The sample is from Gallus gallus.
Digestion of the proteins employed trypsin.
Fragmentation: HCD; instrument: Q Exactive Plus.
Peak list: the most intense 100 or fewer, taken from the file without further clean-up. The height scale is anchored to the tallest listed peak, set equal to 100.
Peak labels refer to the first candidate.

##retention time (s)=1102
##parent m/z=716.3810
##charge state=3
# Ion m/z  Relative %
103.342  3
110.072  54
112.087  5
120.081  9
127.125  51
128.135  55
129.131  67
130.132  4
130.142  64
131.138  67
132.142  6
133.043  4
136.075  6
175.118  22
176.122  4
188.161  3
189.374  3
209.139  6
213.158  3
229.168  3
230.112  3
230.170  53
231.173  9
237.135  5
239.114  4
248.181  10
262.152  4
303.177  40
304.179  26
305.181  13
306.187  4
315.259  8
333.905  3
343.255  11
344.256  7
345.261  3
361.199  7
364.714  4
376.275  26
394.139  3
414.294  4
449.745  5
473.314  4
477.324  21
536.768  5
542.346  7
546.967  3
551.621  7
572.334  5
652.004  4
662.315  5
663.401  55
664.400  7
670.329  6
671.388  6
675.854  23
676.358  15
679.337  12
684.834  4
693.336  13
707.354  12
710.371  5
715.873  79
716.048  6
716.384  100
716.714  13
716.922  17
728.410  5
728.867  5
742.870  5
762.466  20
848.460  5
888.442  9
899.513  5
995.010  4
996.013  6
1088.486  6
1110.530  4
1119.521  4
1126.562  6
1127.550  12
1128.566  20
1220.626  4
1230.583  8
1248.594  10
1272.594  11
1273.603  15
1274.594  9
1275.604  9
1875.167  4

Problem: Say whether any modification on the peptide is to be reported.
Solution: Yes, list a TMT 6/10/11-plex tag on the N-terminus, carbamidomethylation on C6 and a TMT 6/10/11-plex tag on K15.

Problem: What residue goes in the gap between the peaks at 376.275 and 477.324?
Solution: Between the peaks lies a gap of 101.049, matching threonine (T), for which the residue mass is 101.048.

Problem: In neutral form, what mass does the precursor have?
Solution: 2146.121 Da, i.e. (m/z − 1.00728) × 3.

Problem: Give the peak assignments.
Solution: 110.07 is immonium H | 127.13 is tag reporter | 128.14 is tag reporter | 129.13 is tag reporter | 130.13 is tag reporter | 130.14 is tag reporter | 131.14 is tag reporter | 132.14 is tag reporter iso1 | 133.04 is immonium C(cam) | 209.14 is internal HV-28 | 230.17 is whole tag | 231.17 is whole tag iso1 | 237.14 is internal HV | 239.11 is internal TH | 315.26 is a1 | 343.26 is b1 | 376.28 is y1 | 414.29 is b2 | 477.32 is y2 | 542.35 is b3 | 663.40 is y3 | 664.40 is y3 iso1 | 671.39 is b4 | 684.83 is b11-17^2 | 693.34 is b11^2 | 710.37 is y10^2 | 716.38 is precursor^3 | 716.71 is precursor^3 iso1 | 728.41 is b5 | 742.87 is b12^2 | 762.47 is y4 | 888.44 is b6 | 899.51 is y5 | 1230.58 is b10-18 | 1248.59 is b10

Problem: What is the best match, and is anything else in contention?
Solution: [+229.1629]-LAQEGC[+57.0215]TTGTHVWTK[+229.1629], probability 0.99

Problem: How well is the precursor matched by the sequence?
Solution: The error is -1.6 ppm relative to the theoretical m/z of 716.3822.

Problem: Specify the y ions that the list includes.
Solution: y1, y2, y3, y4, y5 and y10.

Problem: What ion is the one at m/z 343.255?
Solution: m/z 343.255 is due to b1, that is, the first residue (L), charge 1+.

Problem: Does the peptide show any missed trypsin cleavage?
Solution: No.